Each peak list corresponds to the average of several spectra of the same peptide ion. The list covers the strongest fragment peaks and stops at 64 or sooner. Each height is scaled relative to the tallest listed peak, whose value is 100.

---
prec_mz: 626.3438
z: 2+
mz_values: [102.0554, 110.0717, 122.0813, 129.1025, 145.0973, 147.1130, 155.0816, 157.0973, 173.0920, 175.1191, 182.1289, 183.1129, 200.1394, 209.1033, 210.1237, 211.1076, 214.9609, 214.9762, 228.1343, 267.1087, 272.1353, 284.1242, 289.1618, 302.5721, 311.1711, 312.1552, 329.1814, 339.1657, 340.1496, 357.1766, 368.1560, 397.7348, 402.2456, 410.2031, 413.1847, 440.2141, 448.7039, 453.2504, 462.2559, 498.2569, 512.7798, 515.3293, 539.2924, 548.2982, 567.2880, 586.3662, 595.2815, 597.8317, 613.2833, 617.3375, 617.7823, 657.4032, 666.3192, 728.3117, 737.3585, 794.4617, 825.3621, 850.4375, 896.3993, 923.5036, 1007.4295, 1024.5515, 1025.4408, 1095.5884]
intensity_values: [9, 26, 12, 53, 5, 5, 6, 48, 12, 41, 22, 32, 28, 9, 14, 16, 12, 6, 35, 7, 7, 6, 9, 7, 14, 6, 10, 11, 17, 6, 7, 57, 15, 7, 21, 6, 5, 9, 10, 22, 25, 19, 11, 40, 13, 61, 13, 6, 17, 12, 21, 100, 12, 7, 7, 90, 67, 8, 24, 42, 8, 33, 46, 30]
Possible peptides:
1. GVATEHAALLNR: 99%
Modified residues: none; Intensity explained: 70%; Order taken from the database: none
Ion assignments:
  102.06 E immonium
  110.07 H immonium
  129.10 a2
  145.10 int(AT-CO)
  155.08 int(AT-H2O)
  157.10 b2
  173.09 int(AT)
  175.12 y1
  200.14 a3
  209.10 int(HA)
  210.12 b3-H2O
  228.13 b3
  267.11 int(EH)
  272.14 y2-NH3
  289.16 y2
  311.17 b4-H2O
  329.18 b4
  368.16 int(TEH)
  397.73 y7²⁺
  402.25 y3
  440.21 b5-H2O
  453.25 y8-H2O²⁺
  462.26 y8²⁺
  512.78 y9²⁺
  515.33 y4
  539.29 b11²⁺
  548.30 y10²⁺
  567.29 a6
  586.37 y5
  595.28 b6
  597.83 y11²⁺
  617.34 p-H2O²⁺
  657.40 y6
  666.32 b7
  737.36 b8
  794.46 y7
  850.44 b9
  923.50 y8
  1024.55 y9
  1095.59 y10

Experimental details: The sample analysed here came from Escherichia coli. Fragmentation was carried out by HCD.